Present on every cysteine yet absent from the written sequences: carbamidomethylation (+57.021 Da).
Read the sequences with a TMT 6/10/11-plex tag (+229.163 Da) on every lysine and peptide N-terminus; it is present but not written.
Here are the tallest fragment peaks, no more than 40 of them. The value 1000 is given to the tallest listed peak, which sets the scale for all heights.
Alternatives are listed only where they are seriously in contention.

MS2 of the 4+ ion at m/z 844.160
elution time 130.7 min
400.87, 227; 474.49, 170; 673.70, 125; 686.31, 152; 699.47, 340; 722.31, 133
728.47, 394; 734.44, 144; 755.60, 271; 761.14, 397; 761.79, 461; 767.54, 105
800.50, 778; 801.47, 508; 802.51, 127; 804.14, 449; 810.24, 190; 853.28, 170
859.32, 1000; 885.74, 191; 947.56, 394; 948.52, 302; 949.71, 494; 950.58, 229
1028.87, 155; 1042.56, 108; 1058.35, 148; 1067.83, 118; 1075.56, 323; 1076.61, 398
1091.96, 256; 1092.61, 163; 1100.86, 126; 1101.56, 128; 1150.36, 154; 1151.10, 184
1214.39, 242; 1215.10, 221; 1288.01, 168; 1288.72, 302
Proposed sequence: TFSGSLSHLGESSSYQGTGSVQFPGDQDLR, 0.90
Modified residues: only the fixed ones
Calculated mass: 3372.6061 Da
Backbone bonds with an ion: 9 of 29
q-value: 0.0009
Protein match: Cyclin-dependent kinase 12 (CDK12, Q9NYV4)
Residues: 1375-1404
Neutral mass: 3372.611 Da
Fragment assignments: 800.50 = y(7); 400.87 = y(7)²⁺; 947.56 = y(8); 474.49 = y(8)²⁺; 1075.56 = y(9); 673.70 = b(11)²⁺; 804.14 = b(14)²⁺; 885.74 = b(15)²⁺; 949.71 = b(16)²⁺; 1028.87 = b(18)²⁺; 1100.86 = b(20)²⁺; 1150.36 = b(21)²⁺; 1214.39 = b(22)²⁺; 1288.01 = b(23)²⁺; 686.31 = y(6)-NH3; 801.47 = y(7) M+1; 948.52 = y(8) M+1

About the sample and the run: The sample was taken from Homo sapiens. Conditions of this sample: run type: fraction series; strain: Jurkat; material: cells; health: T-cell acute lymphoblastic leukemia cell line; time: 4 hours; tmt channels: vehicle (DMSO) x3, ALV1 1 µM, ALV2 1 µM; fraction: 10. Protein digestion was performed with trypsin. How were the spectra acquired? On Orbitrap Fusion Lumos, using CID. Fragment masses are of low resolution, good to about 0.5 m/z.